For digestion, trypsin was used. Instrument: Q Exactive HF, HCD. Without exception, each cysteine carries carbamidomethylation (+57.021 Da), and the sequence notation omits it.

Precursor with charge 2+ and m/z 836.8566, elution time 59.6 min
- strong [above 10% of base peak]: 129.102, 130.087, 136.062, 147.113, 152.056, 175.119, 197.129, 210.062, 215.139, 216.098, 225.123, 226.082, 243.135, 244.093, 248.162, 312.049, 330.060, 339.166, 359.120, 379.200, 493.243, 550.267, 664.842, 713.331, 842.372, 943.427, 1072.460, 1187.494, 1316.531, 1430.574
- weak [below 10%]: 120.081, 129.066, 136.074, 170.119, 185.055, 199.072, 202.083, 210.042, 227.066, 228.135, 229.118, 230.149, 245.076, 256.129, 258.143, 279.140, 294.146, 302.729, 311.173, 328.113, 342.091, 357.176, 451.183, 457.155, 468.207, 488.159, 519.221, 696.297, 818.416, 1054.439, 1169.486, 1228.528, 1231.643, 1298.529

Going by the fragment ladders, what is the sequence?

The precursor at m/z 836.8566, charge 2+, has a neutral mass of 1671.699 Da.

y ions, from the C-terminus, starting at water plus a proton (19.018):
y1 147.113: +128.095 = K
y2 248.162: +101.049 = T
y3 379.200: +131.038 = M
y4 493.243: +114.043 = N
y5 550.267: +57.024 = G
y6 713.331: +163.064 = Y
y7 842.372: +129.041 = E
y8 943.427: +101.055 = T
y9 1072.460: +129.033 = E
y10 1187.494: +115.034 = D
y11 1316.531: +129.037 = E
y12 1430.574: +114.043 = N
From the last y ion to the intact peptide (MH+): 242.13 = tentatively E + L/I, or K + N, order unknown

Series: b; read from: N-terminus; start: a proton (1.007):
b2 243.135: +242.128 = tentatively E + L/I, or K + N, order unknown
b3 357.176: +114.041 = N

What the steps support is [242.128]NEDETEYGNMTK; they leave the rest open.

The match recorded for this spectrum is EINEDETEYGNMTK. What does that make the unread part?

The gap of 242.128 is EI, calculated 242.127.
The whole peptide comes to 1671.693 Da, against 1671.699 measured.

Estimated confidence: near certain
Fragment assignments: 215.139 [a2]; 550.267 [y5]; 244.093 [internal NE]; 713.331 [y6]; 339.166 [b3-H2O]; 1187.494 [y10]; 943.427 [y8]; 225.123 [b2-H2O]; 248.162 [y2]; 842.372 [y7]; 226.082 [internal NE-H2O]; 1072.460 [y9]; 147.113 [y1]; 1430.574 [y12]; 379.200 [y3]; 243.135 [b2]; 129.102 [y1-H2O]; 359.120 [internal NED]; 216.098 [internal NE-CO]; 493.243 [y4]; 1316.531 [y11]; 130.087 [y1-NH3]; 245.076 [internal ED]; 357.176 [b3]; 451.183 [internal TEYG]; 136.074 [imm. Y]; 468.207 [b4-H2O]; 230.149 [y2-H2O]; 1298.529 [y11-H2O]; 696.297 [y6-NH3]; 1054.439 [y9-H2O]; 228.135 [internal IN]; 488.159 [internal NEDE]; 1169.486 [y10-H2O]; 227.066 [internal ED-H2O]